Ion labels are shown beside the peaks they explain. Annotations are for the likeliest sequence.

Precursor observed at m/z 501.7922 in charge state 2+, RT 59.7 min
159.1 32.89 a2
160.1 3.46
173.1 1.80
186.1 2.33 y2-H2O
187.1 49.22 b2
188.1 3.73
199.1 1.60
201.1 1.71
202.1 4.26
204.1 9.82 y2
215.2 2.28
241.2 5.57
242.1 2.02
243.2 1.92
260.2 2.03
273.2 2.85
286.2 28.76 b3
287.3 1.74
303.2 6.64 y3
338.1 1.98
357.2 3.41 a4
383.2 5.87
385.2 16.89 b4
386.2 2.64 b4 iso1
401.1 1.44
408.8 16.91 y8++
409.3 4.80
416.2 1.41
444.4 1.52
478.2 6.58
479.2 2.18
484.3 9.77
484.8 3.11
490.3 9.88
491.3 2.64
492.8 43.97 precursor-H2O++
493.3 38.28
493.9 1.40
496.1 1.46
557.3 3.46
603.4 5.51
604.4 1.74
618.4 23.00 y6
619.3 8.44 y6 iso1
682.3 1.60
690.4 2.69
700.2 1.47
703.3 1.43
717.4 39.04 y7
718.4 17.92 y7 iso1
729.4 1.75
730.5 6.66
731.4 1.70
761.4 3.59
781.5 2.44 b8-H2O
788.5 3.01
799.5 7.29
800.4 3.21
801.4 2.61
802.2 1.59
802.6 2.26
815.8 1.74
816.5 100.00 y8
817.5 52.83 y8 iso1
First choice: SVVVDSIVGK
Match probability: 99%
Molecular formula: C44H79N11O15
Precursor error: -5.8 ppm
Matched intensity: 72%
Cleavages seen: 5 of 9
Protein's organism: Prymnesium parvum
Stretches of unproven order: S1-V2, D5-I7, G9-K10

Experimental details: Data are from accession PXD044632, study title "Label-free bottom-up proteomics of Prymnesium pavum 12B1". The biological source of the sample is Prymnesium parvum. The sample: strain: 12B1; material: lyophilized cell pellet; extract: tryptic peptides (urea/SDS lysate). Proteins were proteolysed with trypsin. Fragment spectra were generated by CID and measured on Orbitrap Fusion. MS2 resolution: low (0.5 m/z tolerance).